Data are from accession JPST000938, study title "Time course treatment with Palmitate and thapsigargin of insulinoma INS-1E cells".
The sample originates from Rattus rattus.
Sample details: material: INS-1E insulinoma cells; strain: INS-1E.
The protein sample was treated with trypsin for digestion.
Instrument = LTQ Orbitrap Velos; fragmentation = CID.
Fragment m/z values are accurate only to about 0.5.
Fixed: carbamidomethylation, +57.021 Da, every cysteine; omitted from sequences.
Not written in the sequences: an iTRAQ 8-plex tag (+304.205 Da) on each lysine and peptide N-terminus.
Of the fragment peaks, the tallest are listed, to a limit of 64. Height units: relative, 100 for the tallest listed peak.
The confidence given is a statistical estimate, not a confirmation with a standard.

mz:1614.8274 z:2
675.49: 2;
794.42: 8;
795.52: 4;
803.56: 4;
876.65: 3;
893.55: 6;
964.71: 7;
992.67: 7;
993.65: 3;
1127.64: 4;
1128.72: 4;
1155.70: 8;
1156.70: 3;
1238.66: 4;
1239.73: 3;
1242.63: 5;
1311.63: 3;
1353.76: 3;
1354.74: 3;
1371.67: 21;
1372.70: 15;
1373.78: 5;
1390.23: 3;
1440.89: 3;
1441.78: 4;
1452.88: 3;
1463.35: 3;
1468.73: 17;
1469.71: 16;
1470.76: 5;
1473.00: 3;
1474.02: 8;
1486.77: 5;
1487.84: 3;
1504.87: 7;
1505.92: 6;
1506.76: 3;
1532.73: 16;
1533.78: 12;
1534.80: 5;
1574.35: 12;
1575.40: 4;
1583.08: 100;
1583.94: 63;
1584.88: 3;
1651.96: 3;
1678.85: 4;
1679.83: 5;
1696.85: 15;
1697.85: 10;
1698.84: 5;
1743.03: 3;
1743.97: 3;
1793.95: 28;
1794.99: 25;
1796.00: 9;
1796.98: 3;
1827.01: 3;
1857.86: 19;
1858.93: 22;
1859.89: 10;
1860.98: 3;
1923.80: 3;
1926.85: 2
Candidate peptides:
* RGFEVVYM(ox)TEPIDEYCVQQLK - 90%
Calculated monoisotopic mass: 3227.6456 Da | Precursor mass error: -1.7 ppm | Matched intensity: 37% | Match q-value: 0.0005 | Precursor neutral mass: 3227.640 Da
What each peak is:
675.49: 2 <y3-NH3>;
794.42: 8 <b4>;
795.52: 4 <b4 iso1>;
803.56: 4 <y4-NH3>;
876.65: 3 <?>;
893.55: 6 <b5>;
964.71: 7 <?>;
992.67: 7 <b6>;
993.65: 3 <b6 iso1>;
1127.64: 4 <a7>;
1128.72: 4 <?>;
1155.70: 8 <b7>;
1156.70: 3 <b7 iso1>;
1238.66: 4 <?>;
1239.73: 3 <?>;
1242.63: 5 <y7>;
1311.63: 3 <?>;
1353.76: 3 <y8-H2O>;
1354.74: 3 <?>;
1371.67: 21 <y8>;
1372.70: 15 <y8 iso1>;
1373.78: 5 <?>;
1390.23: 3 <?>;
1440.89: 3 <?>;
1441.78: 4 <?>;
1452.88: 3 <?>;
1463.35: 3 <?>;
1468.73: 17 <y9-H2O>;
1469.71: 16 <?>;
1470.76: 5 <?>;
1473.00: 3 <?>;
1474.02: 8 <?>;
1486.77: 5 <y9>;
1487.84: 3 <y9 iso1>;
1504.87: 7 <?>;
1505.92: 6 <?>;
1506.76: 3 <?>;
1532.73: 16 <b10>;
1533.78: 12 <b10 iso1>;
1534.80: 5 <?>;
1574.35: 12 <?>;
1575.40: 4 <?>;
1583.08: 100 <?>;
1583.94: 63 <?>;
1584.88: 3 <?>;
1651.96: 3 <?>;
1678.85: 4 <y11-H2O>;
1679.83: 5 <?>;
1696.85: 15 <y11>;
1697.85: 10 <y11 iso1>;
1698.84: 5 <?>;
1743.03: 3 <b12>;
1743.97: 3 <b12 iso1>;
1793.95: 28 <?>;
1794.99: 25 <?>;
1796.00: 9 <?>;
1796.98: 3 <?>;
1827.01: 3 <?>;
1857.86: 19 <b13>;
1858.93: 22 <b13 iso1>;
1859.89: 10 <?>;
1860.98: 3 <?>;
1923.80: 3 <?>;
1926.85: 2 <?>